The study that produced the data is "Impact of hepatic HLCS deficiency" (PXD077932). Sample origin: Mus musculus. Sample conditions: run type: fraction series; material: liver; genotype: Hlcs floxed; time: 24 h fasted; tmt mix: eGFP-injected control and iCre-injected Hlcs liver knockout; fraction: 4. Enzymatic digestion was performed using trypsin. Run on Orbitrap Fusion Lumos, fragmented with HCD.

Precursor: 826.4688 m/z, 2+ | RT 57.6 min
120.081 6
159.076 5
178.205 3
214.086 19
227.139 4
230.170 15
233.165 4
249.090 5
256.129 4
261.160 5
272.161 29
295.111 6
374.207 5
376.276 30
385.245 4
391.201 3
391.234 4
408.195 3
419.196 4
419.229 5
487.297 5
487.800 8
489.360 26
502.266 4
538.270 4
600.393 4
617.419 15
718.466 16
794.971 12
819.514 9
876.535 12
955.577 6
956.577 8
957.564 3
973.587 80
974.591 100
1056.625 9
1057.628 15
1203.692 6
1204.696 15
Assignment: TGIIFM[+15.9949]PGTTQLK[+229.1629] 99%
Calculated mass: 1650.9218 Da
Mass error: +0.8 ppm
Intensity explained: 58%
Cleavages seen: 10 of 12
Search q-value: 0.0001
Species: Mus musculus
Labelled peaks:
120.081 6 F immonium
159.076 5 b(2)
178.205 3 ?
214.086 19 ?
227.139 4 ?
230.170 15 whole tag
233.165 4 internal-IF-CO
249.090 5 ?
256.129 4 internal-PGT
261.160 5 internal-IF
272.161 29 b(3)
295.111 6 internal-FM[+15.9949]
374.207 5 ?
376.276 30 y(1)
385.245 4 b(4)
391.201 3 ?
391.234 4 ?
408.195 3 internal-IFM[+15.9949]
419.196 4 ?
419.229 5 ?
487.297 5 y(7)++
487.800 8 ?
489.360 26 y(2)
502.266 4 ?
538.270 4 ?
600.393 4 y(3)-NH3
617.419 15 y(3)
718.466 16 y(4)
794.971 12 ?
819.514 9 y(5)
876.535 12 y(6)
955.577 6 y(7)-H2O
956.577 8 ?
957.564 3 ?
973.587 80 y(7)
974.591 100 ?
1056.625 9 y(8)-CH4SO
1057.628 15 ?
1203.692 6 y(9)-CH4SO
1204.696 15 ?